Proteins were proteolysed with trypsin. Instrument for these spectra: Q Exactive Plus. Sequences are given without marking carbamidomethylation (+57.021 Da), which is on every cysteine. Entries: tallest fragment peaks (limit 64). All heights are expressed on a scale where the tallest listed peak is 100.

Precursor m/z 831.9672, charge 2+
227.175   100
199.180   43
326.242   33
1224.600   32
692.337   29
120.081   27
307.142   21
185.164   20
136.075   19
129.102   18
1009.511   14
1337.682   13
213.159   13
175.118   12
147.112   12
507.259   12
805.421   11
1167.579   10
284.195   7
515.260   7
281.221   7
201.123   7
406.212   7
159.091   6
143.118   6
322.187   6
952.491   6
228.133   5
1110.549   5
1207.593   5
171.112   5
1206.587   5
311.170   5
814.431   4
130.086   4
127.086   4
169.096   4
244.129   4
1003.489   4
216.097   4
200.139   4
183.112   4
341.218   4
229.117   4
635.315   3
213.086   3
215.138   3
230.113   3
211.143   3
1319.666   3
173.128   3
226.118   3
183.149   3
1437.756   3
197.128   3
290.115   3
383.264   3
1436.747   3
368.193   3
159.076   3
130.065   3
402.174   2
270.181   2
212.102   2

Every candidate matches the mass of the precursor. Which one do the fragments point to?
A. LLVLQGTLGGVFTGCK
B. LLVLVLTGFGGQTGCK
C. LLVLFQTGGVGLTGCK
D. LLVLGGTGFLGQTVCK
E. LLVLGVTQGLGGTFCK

The peptide is LLVLGGTGFLGQTVCK (D). Matches among the b and y ions: 7 for A, 7 for B, 8 for C, 16 for D and 8 for E.

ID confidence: 99%
Peak assignments: 120.08 immonium F, 129.10 y1-H2O, 130.09 y1-NH3, 143.12 int. LG-CO, 147.11 y1, 159.08 int. GT, 171.11 int. LG, 173.13 int. TV-CO, 183.11 int. TV-H2O, 185.16 int. LV-CO, 199.18 a2, 201.12 int. TV, 212.10 int. QT-H2O, 213.16 int. LV, 216.10 int. GGT, 227.18 b2, 228.13 int. LGG, 230.11 int. QT, 270.18 int. VLG, 290.12 y2-NH3, 307.14 y2, 326.24 b3, 383.26 int. LVLG, 406.21 y3, 507.26 y4, 635.32 y5, 692.34 y6, 805.42 y7, 952.49 y8, 1009.51 y9, 1110.55 y10, 1167.58 y11, 1206.59 y12-H2O, 1207.59 y12-H2O isotope, 1224.60 y12, 1319.67 y13-H2O, 1337.68 y13, 1436.75 y14, 1437.76 y14 isotope